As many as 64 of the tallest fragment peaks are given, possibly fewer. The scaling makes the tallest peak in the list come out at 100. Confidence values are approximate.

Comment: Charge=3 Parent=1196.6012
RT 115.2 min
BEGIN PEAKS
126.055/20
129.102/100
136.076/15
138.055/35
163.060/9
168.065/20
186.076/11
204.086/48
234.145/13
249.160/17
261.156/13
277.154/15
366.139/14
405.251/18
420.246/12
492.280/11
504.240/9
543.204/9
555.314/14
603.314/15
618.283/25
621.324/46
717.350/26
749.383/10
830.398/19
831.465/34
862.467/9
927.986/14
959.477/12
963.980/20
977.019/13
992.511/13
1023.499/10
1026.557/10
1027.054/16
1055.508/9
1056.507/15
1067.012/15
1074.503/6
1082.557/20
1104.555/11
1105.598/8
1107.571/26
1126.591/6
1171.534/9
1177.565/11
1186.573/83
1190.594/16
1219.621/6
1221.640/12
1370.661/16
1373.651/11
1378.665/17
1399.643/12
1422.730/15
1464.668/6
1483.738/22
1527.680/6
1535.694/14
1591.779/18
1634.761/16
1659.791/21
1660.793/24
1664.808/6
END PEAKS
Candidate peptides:
1. YLKSEPIPESNDGPVKVVVAENFDEIVNNENK via the M+1 peak [probable, 90%]
PTMs: none; Elemental formula: C158H248N40O55; Calculated mass: 3585.7839 Da; Matched intensity: 50%; From protein: Protein disulfide-isomerase A3 (PDIA3, P30101); Location: 364-395; Organism: Homo sapiens; Observed mass: 3586.782 Da (M+1 peak)
Peaks accounted for:
y2 261.156
y4 504.240
y5 618.283
y6 717.350
y8 959.477
y9 1074.503
y12 1464.668
y13 1535.694
y14 1634.761
y20(2+) 1107.571
y25(2+) 1378.665
y27(2+) 1483.738
y29(2+) 1591.779
b2 277.154
b3 405.251
b4 492.280
b5 621.324
b7 831.465
b12 1373.651
b18(2+) 977.019
b19(2+) 1026.557
b21(2+) 1126.591
y1-H2O 129.102
b5-H2O 603.314
b25-NH3(2+) 1370.661
a2 249.160
precursor-NH3(3+) 1190.594
int. PESND 543.204
immonium Y 136.076
b19(2+) 13C 1027.054

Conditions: Derived from Homo sapiens. Conditions of this sample: method: strong cation exchange fractionation; extract: strong cation exchange peptide fraction; fraction: SCX fraction 5. Protease used: trypsin. Spectra were acquired by HCD fragmentation.